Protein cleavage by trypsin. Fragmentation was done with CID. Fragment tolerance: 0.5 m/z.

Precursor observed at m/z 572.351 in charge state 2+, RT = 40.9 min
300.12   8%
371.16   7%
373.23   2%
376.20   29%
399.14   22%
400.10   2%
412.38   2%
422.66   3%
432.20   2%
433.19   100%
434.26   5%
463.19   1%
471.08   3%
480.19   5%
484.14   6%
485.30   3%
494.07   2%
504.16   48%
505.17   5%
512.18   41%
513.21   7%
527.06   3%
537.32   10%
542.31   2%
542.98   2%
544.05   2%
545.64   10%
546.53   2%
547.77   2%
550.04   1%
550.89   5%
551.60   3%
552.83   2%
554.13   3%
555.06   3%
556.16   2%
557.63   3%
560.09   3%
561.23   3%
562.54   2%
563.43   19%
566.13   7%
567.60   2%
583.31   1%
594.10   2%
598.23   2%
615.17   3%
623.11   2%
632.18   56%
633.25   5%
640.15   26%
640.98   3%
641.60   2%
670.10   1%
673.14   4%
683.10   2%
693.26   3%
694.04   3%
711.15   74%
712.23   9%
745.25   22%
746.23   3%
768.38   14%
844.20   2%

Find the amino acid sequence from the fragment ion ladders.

Precursor (2+) at m/z 572.351: neutral mass 1142.687 Da.

Here is the y series, read from the C-terminus and starting from water plus a proton (19.018):
y1 376.20: +357.18 = K(+229.16)
y2 433.19: +56.99 = G
y3 504.16: +70.97 = A
y4 632.18: +128.02 = Q
y5 745.25: +113.07 = L/I
MH+ - last y ion: 398.44 = a gap of unknown composition

b ladder, read from the N-terminal end, beginning with a proton (1.007):
b? 300.12: +299.11 = a gap, perhaps L/I + W
b? 399.14: +99.02 = V
b? 512.18: +113.04 = L/I
b? 640.15: +127.97 = Q
b? 711.15: +71.00 = A
b? 768.38: +57.23 = G
Difference between MH+ less water and the last b ion: 357.30 = K(+229.16)

From these steps alone: <gap 299.11>VLQAGK[TMT6plex]. Read L as L or I.

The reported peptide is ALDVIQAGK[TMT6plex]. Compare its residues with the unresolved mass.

Gap 299.11 -> ALD (299.148)
The peptide's calculated mass is 1142.686 Da.

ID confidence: 99%
Matched peaks: 300.12 b(3); 376.20 y(1); 399.14 b(4); 400.10 b(4) M+1; 433.19 y(2); 434.26 y(2) M+1; 504.16 y(3); 505.17 y(3) M+1; 512.18 b(5); 513.21 b(5) M+1; 537.32 y(8)^2; 563.43 precursor-H2O^2; 632.18 y(4); 633.25 y(4) M+1; 640.15 b(6); 640.98 b(6) M+1; 693.26 b(7)-H2O; 711.15 b(7); 712.23 b(7) M+1; 745.25 y(5); 746.23 y(5) M+1; 768.38 b(8)